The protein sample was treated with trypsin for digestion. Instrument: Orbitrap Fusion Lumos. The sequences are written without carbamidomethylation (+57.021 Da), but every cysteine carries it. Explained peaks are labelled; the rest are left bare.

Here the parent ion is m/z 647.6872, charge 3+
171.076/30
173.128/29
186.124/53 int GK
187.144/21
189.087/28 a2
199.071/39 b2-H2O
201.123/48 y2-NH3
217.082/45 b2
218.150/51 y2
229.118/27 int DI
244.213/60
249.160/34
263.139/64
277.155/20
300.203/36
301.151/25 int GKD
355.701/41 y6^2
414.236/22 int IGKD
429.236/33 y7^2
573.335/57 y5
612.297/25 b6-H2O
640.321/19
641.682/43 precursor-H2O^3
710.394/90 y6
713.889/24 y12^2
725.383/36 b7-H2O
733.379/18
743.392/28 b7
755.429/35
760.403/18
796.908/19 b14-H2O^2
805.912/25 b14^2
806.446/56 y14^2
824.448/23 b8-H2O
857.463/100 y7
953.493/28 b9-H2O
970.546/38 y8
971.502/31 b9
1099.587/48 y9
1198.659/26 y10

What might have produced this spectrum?
ESIGKDIVEIFHNQLAK
Reliability: confident, 99%

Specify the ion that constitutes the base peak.
m/z 857.463 is labelled y7, which refers to the last 7 residues (FHNQLAK), charge 1+.

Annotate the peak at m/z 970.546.
The annotation at m/z 970.546 is y8, which stands for the last 8 residues (IFHNQLAK), charge 1+.

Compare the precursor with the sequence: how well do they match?
Compared with the calculated m/z (647.6862), the error amounts to +1.6 ppm.